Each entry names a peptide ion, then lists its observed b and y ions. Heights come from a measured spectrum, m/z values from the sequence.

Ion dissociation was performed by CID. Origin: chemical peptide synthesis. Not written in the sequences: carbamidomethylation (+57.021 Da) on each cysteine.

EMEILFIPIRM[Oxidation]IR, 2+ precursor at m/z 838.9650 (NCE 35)
261.090[8](b2) 288.203[9](y2) 390.133[18](b3) 401.242[4](y6²⁺) 435.238[5](y3)
503.217[19](b4) 531.318[3](y8²⁺) 587.860[12](y9²⁺) 591.340[3](y4) 616.301[17](b5)
621.849[6](b10²⁺) 644.402[100](y10²⁺) 695.367[8](b11²⁺) 704.424[24](y5) 751.909[5](b12²⁺)
763.370[43](b6) 774.444[86](y12²⁺) 801.476[27](y6) 876.454[13](b7) 914.560[3](y7)
1061.629[3](y8) 1174.713[5](y9) 1242.692[12](b10) 1287.797[1](y10) 1389.727[1](b11)
1416.840[1](y11) 1502.811[18](b12) 1547.880[1](y12)

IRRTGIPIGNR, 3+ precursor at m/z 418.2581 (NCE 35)
145.085[1](y2²⁺) 175.119[18](y1) 213.650[5](b3²⁺) 230.137[1](y4²⁺) 264.174[3](b4²⁺)
270.192[13](b2) 278.664[72](y5²⁺) 289.162[2](y2) 292.685[22](b5²⁺) 335.206[60](y6²⁺)
346.183[48](y3) 349.227[20](b6²⁺) 363.716[1](y7²⁺) 397.753[31](b7²⁺) 414.240[1](y8²⁺)
426.294[1](b3) 454.295[26](b8²⁺) 459.267[27](y4) 482.806[19](b9²⁺) 492.291[12](y9²⁺)
527.341[2](b4) 539.828[54](b10²⁺) 556.320[100](y5) 570.341[1](y10²⁺) 584.363[3](b5)
669.404[3](y6) 697.447[4](b6) 726.426[4](y7) 827.473[3](y8) 907.584[1](b8)
964.605[1](b9)

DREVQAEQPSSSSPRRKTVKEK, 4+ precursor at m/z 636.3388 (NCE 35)
201.093[2](b3²⁺) 202.127[1](y5³⁺) 202.629[1](y3²⁺) 250.627[1](b4²⁺) 252.163[1](y4²⁺)
272.135[1](b2) 276.155[1](y2) 314.656[2](b5²⁺) 348.893[1](y8³⁺) 350.175[3](b6²⁺)
381.244[1](y9³⁺) 401.178[4](b3) 404.250[1](y3) 410.254[1](y10³⁺) 414.696[10](b7²⁺)
439.265[1](y11³⁺) 444.785[1](y7²⁺) 468.276[1](y12³⁺) 478.725[2](b8²⁺) 497.286[1](y13³⁺)
500.246[10](b4) 503.319[1](y4) 522.835[1](y8²⁺) 527.252[1](b9²⁺) 552.264[1](b15³⁺)
570.768[1](b10²⁺) 571.362[1](y9²⁺) 614.878[1](y10²⁺) 628.305[14](b5) 639.017[1](y17³⁺)
657.800[1](b12²⁺) 658.394[2](y11²⁺) 681.703[1](y18³⁺) 699.342[20](b6) 701.910[4](y12²⁺)
713.702[2](b19³⁺) 714.726[1](y19³⁺) 732.461[1](y6) 745.426[5](y13²⁺) 749.842[1](b14²⁺)
793.952[100](y14²⁺) 809.774[1](y21³⁺) 827.893[1](b15²⁺) 828.385[21](b7) 857.982[24](y15²⁺)
888.562[1](y7) 905.943[1](b16²⁺) 922.503[6](y16²⁺) 956.443[13](b8) 1022.051[1](y18²⁺)
1044.664[1](y8) 1140.528[1](b10) 1141.716[1](y9) 1198.617[1](b21²⁺) 1227.560[1](b11)
1228.748[1](y10) 1314.592[1](b12) 1315.781[1](y11) 1401.624[1](b13) 1402.812[1](y12)

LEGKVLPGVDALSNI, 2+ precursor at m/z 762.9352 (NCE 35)
243.134[1](b2) 246.145[1](y2) 300.155[1](b3) 333.177[4](y3) 369.231[1](b7²⁺)
428.250[3](b4) 446.261[3](y4) 447.276[1](b9²⁺) 504.790[1](b10²⁺) 517.298[2](y5)
527.319[9](b5) 540.308[2](b11²⁺) 596.850[5](b12²⁺) 613.361[5](y12²⁺) 632.325[14](y6)
640.366[83](b13²⁺) 640.403[83](b6) 641.872[30](y13²⁺) 697.388[21](b14²⁺) 706.393[6](y14²⁺)
731.393[5](y7) 737.456[4](b7) 788.415[2](y8) 794.477[1](b8) 885.468[100](y9)
893.545[24](b9) 998.552[11](y10) 1008.572[5](b10) 1079.609[4](b11) 1097.620[2](y11)
1192.694[11](b12) 1225.715[1](y12) 1279.726[6](b13) 1282.737[3](y13) 1393.769[1](b14)
1411.779[1](y14)

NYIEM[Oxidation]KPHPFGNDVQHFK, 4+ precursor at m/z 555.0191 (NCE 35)
187.104[1](y4³⁺) 216.124[1](y3²⁺) 220.127[1](y5³⁺) 258.470[1](y6³⁺) 278.114[10](b2)
280.153[2](y4²⁺) 294.181[5](y2) 296.484[1](y7³⁺) 315.491[1](y8³⁺) 329.687[18](y5²⁺)
364.514[1](y9³⁺) 376.183[1](b9³⁺) 387.201[2](y6²⁺) 391.198[8](b3) 396.865[4](y10³⁺)
398.189[1](b6²⁺) 425.206[2](b10³⁺) 431.240[7](y3) 442.551[3](y11³⁺) 444.213[2](b11³⁺)
444.222[2](y7²⁺) 446.715[1](b7²⁺) 472.733[1](y8²⁺) 474.902[2](y12³⁺) 482.227[2](b12³⁺)
515.245[3](b8²⁺) 517.600[3](y13³⁺) 520.240[9](b4) 520.570[9](b13³⁺) 559.299[3](y4)
563.771[1](b9²⁺) 566.612[9](y14³⁺) 594.793[15](y10²⁺) 596.279[2](b15³⁺) 609.626[22](y15³⁺)
637.305[3](b10²⁺) 641.965[25](b16³⁺) 647.321[100](y16³⁺) 658.367[4](y5) 663.323[1](y11²⁺)
665.816[1](b11²⁺) 667.276[1](b5) 701.675[4](y17³⁺) 711.849[2](y12²⁺) 722.838[8](b12²⁺)
775.897[2](y13²⁺) 780.351[52](b13²⁺) 795.371[1](b6) 829.885[5](b14²⁺) 849.414[4](y14²⁺)
887.437[1](y7) 892.423[1](b7) 893.914[2](b15²⁺) 913.936[1](y15²⁺) 944.458[2](y8)
962.444[1](b16²⁺) 1029.482[1](b8) 1188.580[1](y10)